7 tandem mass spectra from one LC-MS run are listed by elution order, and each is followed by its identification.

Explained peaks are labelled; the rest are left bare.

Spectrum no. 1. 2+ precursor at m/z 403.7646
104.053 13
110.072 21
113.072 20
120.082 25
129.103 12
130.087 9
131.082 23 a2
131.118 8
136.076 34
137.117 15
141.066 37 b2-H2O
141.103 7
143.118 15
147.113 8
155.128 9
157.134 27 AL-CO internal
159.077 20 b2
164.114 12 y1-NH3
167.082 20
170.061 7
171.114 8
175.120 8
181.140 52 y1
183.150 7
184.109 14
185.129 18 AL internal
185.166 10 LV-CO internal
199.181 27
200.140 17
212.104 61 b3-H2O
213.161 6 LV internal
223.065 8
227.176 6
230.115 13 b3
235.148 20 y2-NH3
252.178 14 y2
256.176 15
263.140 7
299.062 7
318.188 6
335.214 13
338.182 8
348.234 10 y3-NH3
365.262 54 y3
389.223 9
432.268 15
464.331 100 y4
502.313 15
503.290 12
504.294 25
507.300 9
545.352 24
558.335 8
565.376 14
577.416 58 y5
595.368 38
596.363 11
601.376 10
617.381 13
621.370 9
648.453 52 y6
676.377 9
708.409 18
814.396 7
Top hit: GTALVLAR[+6.0201]
Confidence in the match: confident
Runners-up: none close
Formula: C29[13C]6H65N11O10
Monoisotopic mass: 805.5117 Da

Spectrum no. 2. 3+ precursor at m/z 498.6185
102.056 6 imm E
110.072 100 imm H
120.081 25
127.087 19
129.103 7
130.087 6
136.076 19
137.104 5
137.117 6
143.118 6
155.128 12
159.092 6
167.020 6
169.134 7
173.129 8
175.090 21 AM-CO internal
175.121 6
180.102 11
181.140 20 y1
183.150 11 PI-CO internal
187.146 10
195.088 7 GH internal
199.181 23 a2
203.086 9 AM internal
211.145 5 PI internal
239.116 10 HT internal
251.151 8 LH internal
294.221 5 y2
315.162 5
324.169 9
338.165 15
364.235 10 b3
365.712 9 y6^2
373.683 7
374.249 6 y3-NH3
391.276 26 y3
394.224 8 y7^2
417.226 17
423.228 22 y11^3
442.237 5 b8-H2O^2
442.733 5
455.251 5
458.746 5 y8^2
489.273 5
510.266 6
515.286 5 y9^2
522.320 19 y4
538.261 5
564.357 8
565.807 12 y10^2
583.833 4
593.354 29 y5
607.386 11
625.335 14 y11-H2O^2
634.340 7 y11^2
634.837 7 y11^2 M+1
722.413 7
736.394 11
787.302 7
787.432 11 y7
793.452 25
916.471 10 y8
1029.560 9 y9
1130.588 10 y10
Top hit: LLHTLEGHAMPIR[+6.0201]
Confidence in the match: confident
Runners-up: none close
Formula: C60[13C]6H110N20O17S
Monoisotopic mass: 1492.8280 Da

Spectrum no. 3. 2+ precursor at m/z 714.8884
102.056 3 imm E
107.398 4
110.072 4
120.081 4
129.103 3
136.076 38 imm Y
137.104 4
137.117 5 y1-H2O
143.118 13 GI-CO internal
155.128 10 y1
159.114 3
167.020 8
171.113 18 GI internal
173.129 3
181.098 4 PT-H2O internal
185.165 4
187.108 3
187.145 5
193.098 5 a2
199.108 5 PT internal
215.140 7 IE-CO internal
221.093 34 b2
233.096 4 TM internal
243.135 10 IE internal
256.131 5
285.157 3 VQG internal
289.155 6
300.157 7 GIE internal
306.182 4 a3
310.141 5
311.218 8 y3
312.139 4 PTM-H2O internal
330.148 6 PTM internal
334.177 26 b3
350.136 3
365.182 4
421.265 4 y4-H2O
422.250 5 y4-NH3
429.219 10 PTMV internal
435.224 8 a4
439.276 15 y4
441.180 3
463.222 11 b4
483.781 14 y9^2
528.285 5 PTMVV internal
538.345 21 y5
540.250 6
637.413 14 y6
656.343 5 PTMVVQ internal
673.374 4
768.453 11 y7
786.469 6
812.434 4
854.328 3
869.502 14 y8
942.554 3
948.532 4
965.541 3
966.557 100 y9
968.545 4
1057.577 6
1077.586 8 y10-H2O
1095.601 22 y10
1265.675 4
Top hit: YGIEPTMVVQGVK[+8.0142]
Confidence in the match: confident
Runners-up: none close
Formula: C58[13C]6H105N13[15N]2O19S
Monoisotopic mass: 1427.7574 Da

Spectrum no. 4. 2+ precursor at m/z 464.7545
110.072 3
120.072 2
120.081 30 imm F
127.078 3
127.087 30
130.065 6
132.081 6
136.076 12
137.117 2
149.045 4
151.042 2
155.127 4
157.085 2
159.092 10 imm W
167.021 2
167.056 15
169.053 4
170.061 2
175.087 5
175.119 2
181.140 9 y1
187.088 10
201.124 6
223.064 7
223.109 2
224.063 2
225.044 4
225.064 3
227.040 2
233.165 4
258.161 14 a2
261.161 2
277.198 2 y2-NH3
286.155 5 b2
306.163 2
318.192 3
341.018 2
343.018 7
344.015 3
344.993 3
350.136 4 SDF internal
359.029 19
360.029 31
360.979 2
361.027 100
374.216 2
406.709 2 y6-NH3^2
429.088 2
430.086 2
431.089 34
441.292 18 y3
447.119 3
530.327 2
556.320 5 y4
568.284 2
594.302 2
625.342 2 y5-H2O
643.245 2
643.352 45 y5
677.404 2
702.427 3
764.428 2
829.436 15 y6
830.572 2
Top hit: VWSDFLR[+6.0201]
Confidence in the match: confident
Runners-up: none close
Formula: C38[13C]6H63N11O11
Monoisotopic mass: 927.4910 Da

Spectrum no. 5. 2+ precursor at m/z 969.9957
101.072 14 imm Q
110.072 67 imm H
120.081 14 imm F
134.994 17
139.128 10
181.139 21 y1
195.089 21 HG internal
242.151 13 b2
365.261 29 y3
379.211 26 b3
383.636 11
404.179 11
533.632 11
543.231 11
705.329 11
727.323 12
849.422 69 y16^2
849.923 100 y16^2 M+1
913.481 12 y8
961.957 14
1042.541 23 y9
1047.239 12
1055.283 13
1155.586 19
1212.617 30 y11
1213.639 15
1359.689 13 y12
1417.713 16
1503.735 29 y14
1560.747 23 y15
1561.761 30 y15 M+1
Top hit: IQHGSGFGIEFNATDALR[+6.0201]
Confidence in the match: confident
Runners-up: none close
Formula: C79[13C]6H129N25O27
Monoisotopic mass: 1937.9691 Da

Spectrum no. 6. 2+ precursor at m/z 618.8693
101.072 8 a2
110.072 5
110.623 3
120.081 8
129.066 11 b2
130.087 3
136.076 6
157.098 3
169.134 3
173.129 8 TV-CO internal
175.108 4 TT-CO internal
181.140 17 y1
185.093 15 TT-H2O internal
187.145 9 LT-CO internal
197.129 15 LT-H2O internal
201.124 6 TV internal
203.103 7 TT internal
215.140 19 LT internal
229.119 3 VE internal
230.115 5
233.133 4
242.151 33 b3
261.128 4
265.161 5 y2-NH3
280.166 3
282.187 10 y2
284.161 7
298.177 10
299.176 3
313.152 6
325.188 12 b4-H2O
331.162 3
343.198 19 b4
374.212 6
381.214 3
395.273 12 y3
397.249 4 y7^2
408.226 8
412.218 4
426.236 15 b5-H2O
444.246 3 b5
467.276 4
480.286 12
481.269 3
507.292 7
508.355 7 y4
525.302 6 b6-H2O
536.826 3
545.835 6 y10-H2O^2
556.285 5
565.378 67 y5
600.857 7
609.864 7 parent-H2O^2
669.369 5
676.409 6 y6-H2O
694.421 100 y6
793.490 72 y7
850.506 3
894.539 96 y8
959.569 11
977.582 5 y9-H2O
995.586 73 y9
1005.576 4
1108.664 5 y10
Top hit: GALTTVEGLITR[+6.0201]
Confidence in the match: confident
Runners-up: none close
Formula: C47[13C]6H95N15O18
Monoisotopic mass: 1235.7181 Da

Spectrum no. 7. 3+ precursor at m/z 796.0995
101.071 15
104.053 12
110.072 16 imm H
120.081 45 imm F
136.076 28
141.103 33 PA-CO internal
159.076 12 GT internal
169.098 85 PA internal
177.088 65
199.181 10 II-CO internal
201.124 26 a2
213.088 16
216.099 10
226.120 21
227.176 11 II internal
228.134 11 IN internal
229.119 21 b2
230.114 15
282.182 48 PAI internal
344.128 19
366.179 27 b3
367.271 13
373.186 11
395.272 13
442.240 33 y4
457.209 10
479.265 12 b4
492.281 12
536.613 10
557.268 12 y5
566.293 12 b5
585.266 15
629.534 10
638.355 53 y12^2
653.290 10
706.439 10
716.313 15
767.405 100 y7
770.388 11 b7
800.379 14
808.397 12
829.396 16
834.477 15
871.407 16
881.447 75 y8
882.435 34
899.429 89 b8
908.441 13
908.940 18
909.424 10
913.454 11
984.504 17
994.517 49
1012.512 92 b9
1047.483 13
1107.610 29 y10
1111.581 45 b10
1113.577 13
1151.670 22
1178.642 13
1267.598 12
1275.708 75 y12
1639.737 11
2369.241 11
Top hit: IDHLSFGELVPAIINPLDGTEK[+8.0142]
Confidence in the match: confident
Runners-up: none close
Formula: C102[13C]6H172N24[15N]2O34
Monoisotopic mass: 2385.2671 Da

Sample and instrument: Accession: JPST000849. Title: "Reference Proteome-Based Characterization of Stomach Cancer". The sample originates from Homo sapiens. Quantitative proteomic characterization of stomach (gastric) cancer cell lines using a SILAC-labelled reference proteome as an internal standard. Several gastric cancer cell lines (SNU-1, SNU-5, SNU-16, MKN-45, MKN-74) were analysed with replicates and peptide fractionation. Cleavage enzyme: trypsin. The instrument was Q Exactive, and the fragmentation method was HCD.